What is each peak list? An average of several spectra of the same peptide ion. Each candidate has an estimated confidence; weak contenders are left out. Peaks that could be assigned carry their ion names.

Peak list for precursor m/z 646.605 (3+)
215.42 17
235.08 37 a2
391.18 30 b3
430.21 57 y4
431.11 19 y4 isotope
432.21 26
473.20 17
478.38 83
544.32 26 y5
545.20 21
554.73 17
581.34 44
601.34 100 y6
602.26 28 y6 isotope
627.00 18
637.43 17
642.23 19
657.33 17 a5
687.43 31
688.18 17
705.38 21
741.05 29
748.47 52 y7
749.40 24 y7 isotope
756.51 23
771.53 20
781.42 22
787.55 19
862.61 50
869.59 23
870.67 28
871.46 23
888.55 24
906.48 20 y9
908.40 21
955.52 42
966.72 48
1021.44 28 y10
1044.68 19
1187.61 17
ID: MMQFM[+15.9949]TMDGTFGNPASR
Confidence in the match: 0.40
Also possible: MMQFMTM[+15.9949]DGTFGNPASR 0.20; M[+15.9949]MQFMTMDGTFGNPASR 0.20; MM[+15.9949]QFMTMDGTFGNPASR 0.15
Source protein: Cysteine desulfurase IscS (iscS, P0A6B7)

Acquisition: The biological material was derived from Escherichia coli. Fragment ions were generated by HCD. Fragment tolerance: 0.5 m/z.